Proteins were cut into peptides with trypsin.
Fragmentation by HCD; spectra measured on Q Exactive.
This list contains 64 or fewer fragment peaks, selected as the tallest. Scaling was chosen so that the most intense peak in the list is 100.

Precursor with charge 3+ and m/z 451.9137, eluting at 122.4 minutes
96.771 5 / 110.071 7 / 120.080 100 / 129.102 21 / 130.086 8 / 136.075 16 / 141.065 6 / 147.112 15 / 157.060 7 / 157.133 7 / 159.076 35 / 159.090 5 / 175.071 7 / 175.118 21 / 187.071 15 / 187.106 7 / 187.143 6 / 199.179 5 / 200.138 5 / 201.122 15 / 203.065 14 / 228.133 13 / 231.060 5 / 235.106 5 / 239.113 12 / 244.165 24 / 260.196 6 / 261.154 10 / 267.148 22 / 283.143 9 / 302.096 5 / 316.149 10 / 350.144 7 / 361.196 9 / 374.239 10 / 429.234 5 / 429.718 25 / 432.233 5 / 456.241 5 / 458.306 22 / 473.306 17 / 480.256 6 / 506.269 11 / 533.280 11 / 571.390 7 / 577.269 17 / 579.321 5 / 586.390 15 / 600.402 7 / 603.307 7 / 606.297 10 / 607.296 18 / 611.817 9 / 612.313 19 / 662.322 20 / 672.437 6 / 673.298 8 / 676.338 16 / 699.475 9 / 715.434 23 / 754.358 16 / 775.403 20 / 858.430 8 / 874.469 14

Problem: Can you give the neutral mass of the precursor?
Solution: 1352.719 Da, obtained as 3 × (m/z − 1.00728).

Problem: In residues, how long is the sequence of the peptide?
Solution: Number of residues: 11.

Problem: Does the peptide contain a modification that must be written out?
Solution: No.

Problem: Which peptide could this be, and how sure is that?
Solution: IQTHVIETAWR [99%]

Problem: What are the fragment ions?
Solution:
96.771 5 ? / 110.071 7 immonium H / 120.080 100 ? / 129.102 21 ? / 130.086 8 ? / 136.075 16 ? / 141.065 6 ? / 147.112 15 ? / 157.060 7 ? / 157.133 7 ? / 159.076 35 ? / 159.090 5 immonium W / 175.071 7 ? / 175.118 21 y1 / 187.071 15 ? / 187.106 7 ? / 187.143 6 ? / 199.179 5 ? / 200.138 5 ? / 201.122 15 ? / 203.065 14 ? / 228.133 13 ? / 231.060 5 ? / 235.106 5 ? / 239.113 12 ? / 244.165 24 ? / 260.196 6 ? / 261.154 10 ? / 267.148 22 ? / 283.143 9 ? / 302.096 5 ? / 316.149 10 ? / 350.144 7 ? / 361.196 9 y2 / 374.239 10 ? / 429.234 5 ? / 429.718 25 ? / 432.233 5 y3 / 456.241 5 ? / 458.306 22 ? / 473.306 17 ? / 480.256 6 b4 / 506.269 11 y8 2+ / 533.280 11 y4 / 571.390 7 ? / 577.269 17 ? / 579.321 5 b5 / 586.390 15 ? / 600.402 7 ? / 603.307 7 ? / 606.297 10 ? / 607.296 18 ? / 611.817 9 y10-H2O 2+ / 612.313 19 y10-NH3 2+ / 662.322 20 y5 / 672.437 6 ? / 673.298 8 ? / 676.338 16 ? / 699.475 9 ? / 715.434 23 ? / 754.358 16 ? / 775.403 20 y6 / 858.430 8 ? / 874.469 14 y7

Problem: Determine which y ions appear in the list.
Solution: y1, y2, y3, y4, y5, y6, y7 and y8.

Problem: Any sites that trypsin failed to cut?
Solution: The peptide contains none.

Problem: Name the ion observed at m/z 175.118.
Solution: Peak at m/z 175.118, assigned y1: the last residue (R), charge 1+.